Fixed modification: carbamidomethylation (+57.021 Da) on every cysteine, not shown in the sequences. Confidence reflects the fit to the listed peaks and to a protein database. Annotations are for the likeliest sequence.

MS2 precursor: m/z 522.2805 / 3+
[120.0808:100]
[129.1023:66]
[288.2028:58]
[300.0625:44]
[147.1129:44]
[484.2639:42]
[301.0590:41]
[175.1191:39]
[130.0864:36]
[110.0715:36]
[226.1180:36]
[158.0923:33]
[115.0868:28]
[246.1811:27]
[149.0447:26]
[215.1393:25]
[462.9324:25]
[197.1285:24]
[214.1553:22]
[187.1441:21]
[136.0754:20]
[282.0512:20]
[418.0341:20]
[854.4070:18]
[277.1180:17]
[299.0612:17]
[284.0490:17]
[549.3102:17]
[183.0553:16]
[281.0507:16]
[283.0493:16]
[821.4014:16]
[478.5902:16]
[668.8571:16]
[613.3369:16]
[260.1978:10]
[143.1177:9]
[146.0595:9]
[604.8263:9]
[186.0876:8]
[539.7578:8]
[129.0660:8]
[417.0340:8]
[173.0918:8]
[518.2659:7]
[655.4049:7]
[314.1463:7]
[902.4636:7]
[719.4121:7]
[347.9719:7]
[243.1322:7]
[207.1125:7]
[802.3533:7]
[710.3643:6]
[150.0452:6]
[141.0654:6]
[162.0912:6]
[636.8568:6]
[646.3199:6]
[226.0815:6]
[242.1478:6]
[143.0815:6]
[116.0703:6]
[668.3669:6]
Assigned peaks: 147.11 y1 | 260.20 y2 | 187.14 y3++ | 719.41 y6 | 549.31 y9++ | 613.34 y10++ | 484.26 y12+++ | 129.10 y1-H2O | 130.09 y1-NH3 | 604.83 y10-NH3++ | 668.86 y11-NH3++ | 110.07 imm(H)
Suggested sequence: GGPQQIQHAQM[+15.9949]IIK (90%)
Modifications: oxidation on M11 | Elemental formula: C67H113N21O20S | Calculated monoisotopic mass: 1563.8191 Da | Mass error: +0.3 ppm | Share of listed intensity explained: 26% | Observed mass: 1563.820 Da

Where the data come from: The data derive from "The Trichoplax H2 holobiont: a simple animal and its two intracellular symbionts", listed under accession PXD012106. The sample originates from Trichoplax sp. H2. Recorded for this sample: material: whole animals. enzyme=trypsin. Recorded with HCD fragmentation (instrument: Q Exactive).